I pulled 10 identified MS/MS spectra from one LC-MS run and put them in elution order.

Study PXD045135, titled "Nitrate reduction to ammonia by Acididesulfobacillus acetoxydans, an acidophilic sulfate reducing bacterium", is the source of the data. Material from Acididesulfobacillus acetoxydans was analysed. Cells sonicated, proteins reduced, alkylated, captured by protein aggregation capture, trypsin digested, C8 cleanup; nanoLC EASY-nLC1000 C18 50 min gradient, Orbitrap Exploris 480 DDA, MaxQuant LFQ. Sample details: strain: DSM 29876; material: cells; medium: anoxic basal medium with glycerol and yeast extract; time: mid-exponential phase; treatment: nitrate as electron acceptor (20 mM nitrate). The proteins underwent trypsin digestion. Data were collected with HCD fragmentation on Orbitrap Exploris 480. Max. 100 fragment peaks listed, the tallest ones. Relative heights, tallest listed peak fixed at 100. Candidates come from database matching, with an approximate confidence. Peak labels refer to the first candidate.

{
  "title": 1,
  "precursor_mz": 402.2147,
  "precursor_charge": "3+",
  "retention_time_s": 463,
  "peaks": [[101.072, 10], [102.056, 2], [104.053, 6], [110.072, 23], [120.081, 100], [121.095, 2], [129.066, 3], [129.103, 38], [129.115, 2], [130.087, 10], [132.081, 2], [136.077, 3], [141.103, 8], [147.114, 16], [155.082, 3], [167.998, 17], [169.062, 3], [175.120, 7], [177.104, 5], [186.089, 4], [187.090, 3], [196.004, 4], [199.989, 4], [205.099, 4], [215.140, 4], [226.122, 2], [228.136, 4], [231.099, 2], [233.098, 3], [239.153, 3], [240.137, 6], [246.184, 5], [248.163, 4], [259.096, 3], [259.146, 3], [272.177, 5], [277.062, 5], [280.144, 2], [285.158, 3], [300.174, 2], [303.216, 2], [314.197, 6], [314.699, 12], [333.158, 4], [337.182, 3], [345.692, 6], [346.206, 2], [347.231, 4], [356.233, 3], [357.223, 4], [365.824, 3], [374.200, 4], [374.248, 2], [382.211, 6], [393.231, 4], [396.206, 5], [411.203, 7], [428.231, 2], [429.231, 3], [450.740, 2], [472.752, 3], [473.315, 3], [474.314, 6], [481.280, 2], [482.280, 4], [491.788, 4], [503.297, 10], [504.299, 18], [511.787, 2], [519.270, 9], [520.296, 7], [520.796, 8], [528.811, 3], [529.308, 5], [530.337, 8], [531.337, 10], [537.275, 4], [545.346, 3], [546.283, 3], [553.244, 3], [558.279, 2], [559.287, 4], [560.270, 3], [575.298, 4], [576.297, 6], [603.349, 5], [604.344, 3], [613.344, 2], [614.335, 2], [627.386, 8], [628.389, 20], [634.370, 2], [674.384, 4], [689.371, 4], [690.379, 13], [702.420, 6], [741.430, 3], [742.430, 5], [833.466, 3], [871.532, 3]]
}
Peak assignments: 129.103 [y1-H2O]; 147.114 [y1]; 130.087 [y1-NH3]; 101.072 [immonium Q]; 702.420 [y6]; 474.314 [y4]; 104.053 [immonium M]; 396.206 [p-H2O 3+]; 603.349 [y5]; 537.275 [y9-H2O 2+]; 215.140 [a2]; 833.466 [y7]; 546.283 [y9 2+]; 472.752 [y8-H2O 2+]; 102.056 [immonium E]; 346.206 [y3]
Sequence: IEEMVEKAQK
Match probability: 0.90
Other candidates: none in contention
Probably mixed in: FGQKNPGVQVK (3+, m/z 401.23): 205.099 [b2]; 246.184 [y2]; 333.158 [b3]; 473.315 [y4]; 530.337 [y5]; 575.298 [b5]; 627.386 [y6]; 741.430 [y7]

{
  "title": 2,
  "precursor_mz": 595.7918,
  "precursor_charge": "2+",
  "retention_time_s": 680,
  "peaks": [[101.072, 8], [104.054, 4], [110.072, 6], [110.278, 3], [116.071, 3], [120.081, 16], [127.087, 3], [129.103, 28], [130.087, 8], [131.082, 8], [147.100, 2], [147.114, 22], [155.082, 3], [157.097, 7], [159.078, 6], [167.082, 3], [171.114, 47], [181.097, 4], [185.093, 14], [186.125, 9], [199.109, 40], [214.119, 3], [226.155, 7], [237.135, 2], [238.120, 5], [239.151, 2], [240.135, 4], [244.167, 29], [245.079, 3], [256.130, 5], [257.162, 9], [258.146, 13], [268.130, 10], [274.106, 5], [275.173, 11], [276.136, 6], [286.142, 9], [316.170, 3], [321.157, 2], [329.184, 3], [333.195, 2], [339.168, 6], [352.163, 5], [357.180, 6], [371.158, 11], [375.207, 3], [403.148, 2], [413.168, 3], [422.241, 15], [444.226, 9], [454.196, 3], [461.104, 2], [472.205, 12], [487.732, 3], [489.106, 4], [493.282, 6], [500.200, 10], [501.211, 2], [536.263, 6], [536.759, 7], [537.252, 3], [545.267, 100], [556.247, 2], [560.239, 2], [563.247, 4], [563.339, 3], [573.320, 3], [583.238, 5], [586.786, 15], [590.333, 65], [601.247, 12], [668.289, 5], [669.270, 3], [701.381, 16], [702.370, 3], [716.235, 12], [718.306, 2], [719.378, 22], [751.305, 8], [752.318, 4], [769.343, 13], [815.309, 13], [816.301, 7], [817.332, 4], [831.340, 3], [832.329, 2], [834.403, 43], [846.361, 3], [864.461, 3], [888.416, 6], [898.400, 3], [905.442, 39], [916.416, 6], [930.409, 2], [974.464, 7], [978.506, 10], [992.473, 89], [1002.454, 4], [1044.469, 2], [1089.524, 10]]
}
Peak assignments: 545.267 [y10 2+]; 992.473 [y9]; 590.333 [y5]; 171.114 [a2]; 834.403 [y7]; 199.109 [b2]; 905.442 [y8]; 129.103 [y1-H2O]; 147.114 [y1]; 719.378 [y6]; 120.081 [immonium F]; 586.786 [p-H2O 2+]; 422.241 [y3]; 185.093 [int. PS]; 769.343 [b8]; 258.146 [a3]; 472.205 [b5]; 601.247 [b6]; 371.158 [int. PSAD]; 275.173 [y2]; 500.200 [int. PSADE]; 1089.524 [y10]; 268.130 [b3-H2O]; 257.162 [y2-H2O]; 286.142 [b3]; 444.226 [int. PAFQ]; 131.082 [int. SA-CO]; 101.072 [immonium Q]; 130.087 [y1-NH3]; 157.097 [int. PS-CO]; 974.464 [y9-H2O]; 536.759 [y10-NH3 2+]; 357.180 [b4]; 536.263 [y10-H2O 2+]; 159.078 [int. SA]; 493.282 [y4]; 276.136 [int. FQ]; 916.416 [b9]; 339.168 [b4-H2O]; 888.416 [y8-NH3]; 274.106 [int. SAD]; 583.238 [b6-H2O]; 256.130 [int. PSA]; 238.120 [int. PSA-H2O]; 181.097 [b2-H2O]; 487.732 [y9-H2O 2+]; 454.196 [b5-H2O]; 898.400 [b9-H2O]; 245.079 [int. DE]; 413.168 [int. ADEP]; 167.082 [int. PS-H2O]; 316.170 [int. PAF]; 329.184 [a4]; 403.148 [int. SADE]; 1044.469 [b10]
Sequence: TPSADEPAFQK
Match probability: 0.99
Other candidates: none in contention

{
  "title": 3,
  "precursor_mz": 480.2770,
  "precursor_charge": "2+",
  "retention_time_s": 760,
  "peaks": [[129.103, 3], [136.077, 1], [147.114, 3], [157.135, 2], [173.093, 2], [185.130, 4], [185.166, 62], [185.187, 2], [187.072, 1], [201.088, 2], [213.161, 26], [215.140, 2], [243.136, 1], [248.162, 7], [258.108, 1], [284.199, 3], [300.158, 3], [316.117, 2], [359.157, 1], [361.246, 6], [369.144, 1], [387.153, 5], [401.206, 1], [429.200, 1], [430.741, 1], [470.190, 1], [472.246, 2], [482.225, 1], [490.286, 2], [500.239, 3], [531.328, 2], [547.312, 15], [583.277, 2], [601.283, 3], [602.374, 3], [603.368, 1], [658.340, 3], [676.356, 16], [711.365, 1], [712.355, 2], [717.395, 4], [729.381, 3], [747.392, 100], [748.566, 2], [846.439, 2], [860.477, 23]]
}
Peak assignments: 747.392 [y7]; 185.166 [a2]; 213.161 [b2]; 860.477 [y8]; 676.356 [y6]; 547.312 [y5]; 248.162 [y2]; 361.246 [y3]; 387.153 [int. AEGE]; 185.130 [int. LA]; 300.158 [int. GEL]; 658.340 [y6-H2O]; 729.381 [y7-H2O]; 284.199 [b3]; 129.103 [y1-H2O]; 147.114 [y1]; 215.140 [int. LT]; 157.135 [int. LA-CO]; 316.117 [int. EGE]; 201.088 [int. AE]; 173.093 [int. AE-CO]; 490.286 [y4]; 401.206 [int. GELT]; 258.108 [int. AEG]; 187.072 [int. EG]; 430.741 [y8 2+]
Sequence: VLAEGELTK
Match probability: 0.99
Other candidates: none in contention
Probably mixed in: IEDALAATR (2+, m/z 480.26): 243.136 [b2]; 429.200 [b4]; 531.328 [y5]; 717.395 [y7]; 846.439 [y8]

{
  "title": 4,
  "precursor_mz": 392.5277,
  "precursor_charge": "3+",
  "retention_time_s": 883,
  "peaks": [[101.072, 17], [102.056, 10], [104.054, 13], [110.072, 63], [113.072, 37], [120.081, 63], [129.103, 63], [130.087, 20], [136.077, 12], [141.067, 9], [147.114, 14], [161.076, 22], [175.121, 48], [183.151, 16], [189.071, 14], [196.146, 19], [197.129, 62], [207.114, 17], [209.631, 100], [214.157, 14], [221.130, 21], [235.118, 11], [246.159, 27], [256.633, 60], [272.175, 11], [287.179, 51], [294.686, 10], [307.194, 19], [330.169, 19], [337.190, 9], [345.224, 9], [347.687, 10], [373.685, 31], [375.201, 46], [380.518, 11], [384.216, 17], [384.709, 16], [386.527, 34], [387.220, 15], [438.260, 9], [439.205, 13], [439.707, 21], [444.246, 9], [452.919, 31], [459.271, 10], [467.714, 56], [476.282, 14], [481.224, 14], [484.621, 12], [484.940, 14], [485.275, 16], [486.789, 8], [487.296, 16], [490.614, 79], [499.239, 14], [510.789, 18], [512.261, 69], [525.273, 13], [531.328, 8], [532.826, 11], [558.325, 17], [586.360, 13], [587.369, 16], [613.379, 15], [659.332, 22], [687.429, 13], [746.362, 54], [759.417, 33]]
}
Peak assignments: 512.261 [y4]; 120.081 [immonium F]; 110.072 [immonium H]; 256.633 [y4 2+]; 467.714 [y8 2+]; 746.362 [y6]; 175.121 [y1]; 375.201 [y3]; 386.527 [p-H2O 3+]; 373.685 [y6 2+]; 246.159 [y2]; 659.332 [y5]; 330.169 [y5 2+]; 101.072 [a1]; 214.157 [a2]; 499.239 [b5-H2O]; 104.054 [immonium M]; 439.205 [y7 2+]; 102.056 [immonium E]
Sequence: QLGMSFHEAR
Match probability: 0.99
Other candidates: none in contention

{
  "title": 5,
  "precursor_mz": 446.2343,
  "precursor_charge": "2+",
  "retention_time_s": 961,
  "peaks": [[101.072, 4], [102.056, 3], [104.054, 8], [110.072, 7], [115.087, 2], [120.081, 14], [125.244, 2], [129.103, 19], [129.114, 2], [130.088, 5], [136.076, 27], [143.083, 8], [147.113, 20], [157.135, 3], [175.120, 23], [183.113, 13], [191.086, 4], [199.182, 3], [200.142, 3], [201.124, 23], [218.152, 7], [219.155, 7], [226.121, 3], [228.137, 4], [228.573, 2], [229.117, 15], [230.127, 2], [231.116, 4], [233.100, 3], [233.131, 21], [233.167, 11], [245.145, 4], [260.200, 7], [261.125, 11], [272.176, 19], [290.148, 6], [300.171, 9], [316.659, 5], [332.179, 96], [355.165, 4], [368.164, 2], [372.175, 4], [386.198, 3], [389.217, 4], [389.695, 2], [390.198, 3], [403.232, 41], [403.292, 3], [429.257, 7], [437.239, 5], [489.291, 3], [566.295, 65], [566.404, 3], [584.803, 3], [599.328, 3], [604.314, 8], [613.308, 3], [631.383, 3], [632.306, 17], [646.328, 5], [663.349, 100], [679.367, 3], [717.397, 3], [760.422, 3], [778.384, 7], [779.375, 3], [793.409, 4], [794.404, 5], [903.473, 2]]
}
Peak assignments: 663.349 [y5]; 332.179 [y5 2+]; 566.295 [y4]; 403.232 [y3]; 136.076 [immonium Y]; 175.120 [y1]; 201.124 [a2]; 233.131 [int. PY-CO]; 229.117 [b2]; 261.125 [int. PY]; 778.384 [y6]; 290.148 [y2]; 646.328 [y5-NH3]; 129.114 [immonium R]; 389.695 [y6 2+]
Sequence: LDPYLDR
Match probability: 0.99
Other candidates: none in contention

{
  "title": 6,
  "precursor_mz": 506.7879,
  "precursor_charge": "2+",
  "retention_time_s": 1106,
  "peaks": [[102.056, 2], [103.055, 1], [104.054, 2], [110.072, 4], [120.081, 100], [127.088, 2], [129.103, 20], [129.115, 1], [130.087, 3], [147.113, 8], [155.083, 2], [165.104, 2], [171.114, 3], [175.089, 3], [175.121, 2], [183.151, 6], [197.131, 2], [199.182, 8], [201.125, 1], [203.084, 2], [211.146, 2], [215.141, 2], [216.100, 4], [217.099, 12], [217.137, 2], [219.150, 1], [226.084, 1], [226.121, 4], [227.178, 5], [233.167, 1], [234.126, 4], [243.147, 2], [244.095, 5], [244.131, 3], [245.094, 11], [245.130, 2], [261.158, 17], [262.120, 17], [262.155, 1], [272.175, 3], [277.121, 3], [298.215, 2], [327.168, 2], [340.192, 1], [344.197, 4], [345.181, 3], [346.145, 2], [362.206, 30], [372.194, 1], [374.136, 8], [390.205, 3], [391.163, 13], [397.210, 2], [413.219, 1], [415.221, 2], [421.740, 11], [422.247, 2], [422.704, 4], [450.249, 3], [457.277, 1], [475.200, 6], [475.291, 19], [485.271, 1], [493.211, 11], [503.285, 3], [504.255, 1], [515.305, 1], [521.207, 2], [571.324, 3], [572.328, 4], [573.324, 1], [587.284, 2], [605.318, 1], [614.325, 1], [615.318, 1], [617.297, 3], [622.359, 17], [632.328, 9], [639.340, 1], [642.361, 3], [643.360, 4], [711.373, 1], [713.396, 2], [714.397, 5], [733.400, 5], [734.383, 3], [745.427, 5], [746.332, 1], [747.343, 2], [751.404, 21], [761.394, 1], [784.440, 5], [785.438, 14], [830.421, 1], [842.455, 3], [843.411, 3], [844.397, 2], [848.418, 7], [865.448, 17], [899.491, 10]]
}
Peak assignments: 129.103 [y1-H2O]; 261.158 [y2]; 421.740 [y7 2+]; 899.491 [y8]; 632.328 [y5]; 147.113 [y1]; 244.131 [y2-NH3]; 390.205 [y3]; 503.285 [y4]; 171.114 [b2]; 450.249 [y8 2+]; 130.087 [y1-NH3]; 102.056 [immonium E]; 243.147 [y2-H2O]; 372.194 [y3-H2O]; 413.219 [y7-NH3 2+]; 614.325 [y5-H2O]; 485.271 [y4-H2O]
Sequence: IGPIEIENK
Match probability: 0.90
Other candidates: none in contention
Probably mixed in: LLAAAGIEPR (2+, m/z 505.81): 175.121 [y1]; 227.178 [b2]; 272.175 [y2]; 298.215 [b3]; 571.324 [y5]; 642.361 [y6]; 713.396 [y7]; 784.440 [y8]

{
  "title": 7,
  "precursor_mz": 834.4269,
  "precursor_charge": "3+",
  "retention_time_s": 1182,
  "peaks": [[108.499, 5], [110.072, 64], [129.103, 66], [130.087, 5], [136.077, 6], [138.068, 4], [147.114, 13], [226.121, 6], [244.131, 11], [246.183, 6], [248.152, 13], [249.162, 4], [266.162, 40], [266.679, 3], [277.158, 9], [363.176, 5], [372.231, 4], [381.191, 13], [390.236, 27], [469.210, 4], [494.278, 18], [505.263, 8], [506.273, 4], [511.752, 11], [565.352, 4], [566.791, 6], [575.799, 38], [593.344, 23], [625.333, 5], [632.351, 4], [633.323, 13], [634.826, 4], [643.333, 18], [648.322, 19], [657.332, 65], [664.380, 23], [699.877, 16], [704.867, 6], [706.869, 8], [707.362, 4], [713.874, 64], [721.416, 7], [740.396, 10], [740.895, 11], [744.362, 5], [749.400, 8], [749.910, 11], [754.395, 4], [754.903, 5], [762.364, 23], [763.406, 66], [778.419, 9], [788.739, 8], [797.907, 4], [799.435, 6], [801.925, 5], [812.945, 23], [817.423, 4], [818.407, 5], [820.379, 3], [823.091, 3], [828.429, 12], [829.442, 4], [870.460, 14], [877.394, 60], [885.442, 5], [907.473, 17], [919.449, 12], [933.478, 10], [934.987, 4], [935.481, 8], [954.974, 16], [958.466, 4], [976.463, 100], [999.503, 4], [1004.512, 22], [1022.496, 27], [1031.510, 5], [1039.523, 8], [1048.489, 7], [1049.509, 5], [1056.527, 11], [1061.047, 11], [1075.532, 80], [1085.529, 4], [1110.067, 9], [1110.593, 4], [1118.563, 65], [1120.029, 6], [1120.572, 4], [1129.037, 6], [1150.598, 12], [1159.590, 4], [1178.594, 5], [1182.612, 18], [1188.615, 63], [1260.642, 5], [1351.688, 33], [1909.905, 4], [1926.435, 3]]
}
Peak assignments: 976.463 [y9]; 1075.532 [y10]; 763.406 [b14 2+]; 129.103 [y1-H2O]; 1118.563 [y21 2+]; 657.332 [b12 2+]; 713.874 [b13 2+]; 110.072 [immonium H]; 1188.615 [y11]; 877.394 [y8]; 266.162 [b2]; 575.799 [b11 2+]; 1351.688 [y12]; 1022.496 [b10]; 390.236 [y4]; 812.945 [b15 2+]; 664.380 [b6]; 762.364 [y7]; 593.344 [b5]; 1004.512 [y19 2+]; 648.322 [b12-H2O 2+]; 494.278 [b4]; 1182.612 [y22 2+]; 907.473 [b9]; 954.974 [y18 2+]; 870.460 [b16 2+]; 248.152 [b2-H2O]; 633.323 [y6]; 147.114 [y1]; 381.191 [b3]; 1150.598 [b11]; 919.449 [y17 2+]; 828.429 [p-H2O 3+]; 740.895 [y13 2+ M+1]; 1056.527 [b19 2+]; 511.752 [b10 2+]; 1061.047 [y20 2+]; 244.131 [y5-H2O 2+]; 740.396 [y13 2+]; 277.158 [int. YL]; 778.419 [b8]; 935.481 [b17 2+ M+1]; 505.263 [y5]; 788.739 [y22 3+]; 1120.029 [b21-NH3 2+]; 246.183 [y2]; 566.791 [b11-H2O 2+]; 704.867 [b13-H2O 2+]; 136.077 [immonium Y]; 744.362 [y7-H2O]; 130.087 [y1-NH3]; 363.176 [b3-H2O]; 754.903 [b14-NH3 2+]; 797.907 [y14 2+]; 934.987 [b17 2+]; 754.395 [b14-H2O 2+]; 565.352 [a5]; 249.162 [int. YL-CO]; 958.466 [y9-H2O]; 372.231 [y4-H2O]
Sequence: HKDIVAGGEDKYLVVDEQDGSVK
Match probability: 0.99
Other candidates: none in contention

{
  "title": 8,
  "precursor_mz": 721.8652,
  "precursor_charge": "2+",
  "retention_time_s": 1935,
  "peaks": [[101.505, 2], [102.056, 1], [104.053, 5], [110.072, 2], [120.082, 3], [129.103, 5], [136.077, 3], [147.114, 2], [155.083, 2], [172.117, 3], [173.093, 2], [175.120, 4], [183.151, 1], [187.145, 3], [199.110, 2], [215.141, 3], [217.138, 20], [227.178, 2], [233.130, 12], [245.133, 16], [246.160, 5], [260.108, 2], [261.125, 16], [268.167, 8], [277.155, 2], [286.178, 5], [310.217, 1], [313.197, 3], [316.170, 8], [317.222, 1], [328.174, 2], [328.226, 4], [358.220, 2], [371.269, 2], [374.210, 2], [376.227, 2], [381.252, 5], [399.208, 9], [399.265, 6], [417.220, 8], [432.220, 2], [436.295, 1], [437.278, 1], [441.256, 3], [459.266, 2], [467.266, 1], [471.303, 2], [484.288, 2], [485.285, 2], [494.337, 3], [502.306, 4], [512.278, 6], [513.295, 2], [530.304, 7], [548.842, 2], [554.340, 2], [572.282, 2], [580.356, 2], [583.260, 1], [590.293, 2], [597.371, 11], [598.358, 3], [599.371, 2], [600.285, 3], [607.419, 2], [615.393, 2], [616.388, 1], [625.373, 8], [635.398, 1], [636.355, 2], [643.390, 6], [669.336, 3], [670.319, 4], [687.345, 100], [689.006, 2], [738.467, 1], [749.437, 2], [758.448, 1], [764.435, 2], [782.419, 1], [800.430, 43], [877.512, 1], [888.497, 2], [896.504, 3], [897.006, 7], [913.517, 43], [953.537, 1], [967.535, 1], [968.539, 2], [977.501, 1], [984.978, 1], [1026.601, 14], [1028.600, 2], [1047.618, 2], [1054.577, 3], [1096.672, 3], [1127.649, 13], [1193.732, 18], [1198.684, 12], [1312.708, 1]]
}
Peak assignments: 104.053 [immonium M]; 175.120 [y1]; 120.082 [immonium F]; 896.504 [y7]; 1054.577 [y9]; 136.077 [immonium Y]; 636.355 [y5]; 749.437 [y6]; 260.108 [b3]; 968.539 [y8 M+1]; 967.535 [y8]; 102.056 [immonium E]
Sequence: MGAESAFIGQYLR
Match probability: 0.90
Other candidates: none in contention
Probably mixed in: MLATLLLPSAGEAR (2+, m/z 721.91): 245.133 [b2]; 246.160 [y2]; 316.170 [b3]; 417.220 [b4]; 432.220 [y4]; 530.304 [b5]; 590.293 [y6]; 643.390 [b6]; 687.345 [y7]; 800.430 [y8]; 913.517 [y9]; 1026.601 [y10]; 1127.649 [y11]; 1198.684 [y12]

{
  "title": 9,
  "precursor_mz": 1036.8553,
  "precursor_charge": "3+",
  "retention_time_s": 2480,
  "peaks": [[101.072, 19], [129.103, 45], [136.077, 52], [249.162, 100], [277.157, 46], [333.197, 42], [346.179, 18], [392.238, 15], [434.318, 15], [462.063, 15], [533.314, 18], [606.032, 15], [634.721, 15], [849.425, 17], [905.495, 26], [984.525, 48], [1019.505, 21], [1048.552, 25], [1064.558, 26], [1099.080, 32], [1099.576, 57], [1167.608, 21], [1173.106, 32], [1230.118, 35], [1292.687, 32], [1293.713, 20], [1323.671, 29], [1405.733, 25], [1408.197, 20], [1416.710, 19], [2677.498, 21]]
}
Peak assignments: 249.162 [a2]; 1099.576 [y19 2+ M+1]; 136.077 [immonium Y]; 984.525 [y17 2+]; 277.157 [b2]; 129.103 [y1-H2O]; 333.197 [y2]; 1230.118 [y21 2+]; 1292.687 [y11]; 1099.080 [y19 2+]; 1064.558 [y9]; 905.495 [y15 2+]; 1405.733 [y12]; 1048.552 [y18 2+]; 1408.197 [y25-NH3 2+]; 1416.710 [y25 2+]; 101.072 [immonium Q]; 346.179 [b3-H2O]; 533.314 [y4]
Sequence: IYSTGQDFTQASLQYILDGKQSMTVWK
Match probability: 0.90
Other candidates: none in contention

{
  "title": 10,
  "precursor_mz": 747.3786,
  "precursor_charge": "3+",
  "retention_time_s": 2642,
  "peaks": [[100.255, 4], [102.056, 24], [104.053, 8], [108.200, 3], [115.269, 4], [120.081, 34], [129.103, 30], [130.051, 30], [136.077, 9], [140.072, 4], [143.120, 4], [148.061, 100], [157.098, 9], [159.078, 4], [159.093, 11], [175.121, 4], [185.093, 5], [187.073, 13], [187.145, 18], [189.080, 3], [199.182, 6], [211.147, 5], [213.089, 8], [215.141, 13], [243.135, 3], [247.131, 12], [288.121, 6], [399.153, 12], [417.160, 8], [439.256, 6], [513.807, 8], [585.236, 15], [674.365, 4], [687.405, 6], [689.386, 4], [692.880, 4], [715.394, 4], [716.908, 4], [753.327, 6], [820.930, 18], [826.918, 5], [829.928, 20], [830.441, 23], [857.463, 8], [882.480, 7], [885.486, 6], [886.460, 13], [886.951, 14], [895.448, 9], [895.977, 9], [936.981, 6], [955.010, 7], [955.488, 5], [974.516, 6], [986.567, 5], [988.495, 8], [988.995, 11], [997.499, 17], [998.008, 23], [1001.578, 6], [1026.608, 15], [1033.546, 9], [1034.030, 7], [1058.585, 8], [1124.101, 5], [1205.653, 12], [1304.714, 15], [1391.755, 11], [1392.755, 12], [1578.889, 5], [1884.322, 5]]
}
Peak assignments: 148.061 [y1]; 120.081 [immonium F]; 130.051 [y1-H2O]; 129.103 [int. GV-CO]; 102.056 [a1]; 998.008 [b17 2+ M+1]; 829.928 [b14 2+]; 820.930 [b14-H2O 2+]; 997.499 [b17 2+]; 585.236 [b5-H2O]; 1304.714 [y11]; 886.951 [b15-NH3 2+]; 886.460 [b15-H2O 2+]; 187.073 [int. GE]; 247.131 [y2]; 399.153 [b4-H2O]; 159.093 [immonium W]; 988.995 [b17-NH3 2+]; 895.448 [b15 2+]; 157.098 [int. GV]; 213.089 [b2-H2O]; 417.160 [b4]; 104.053 [immonium M]; 988.495 [b17-H2O 2+]; 288.121 [b3]; 439.256 [int. PIID]; 211.147 [int. PI]; 159.078 [int. TG]
Sequence: ETGEWSVFKRPIIDMFGVE
Match probability: 0.90
Other candidates: none in contention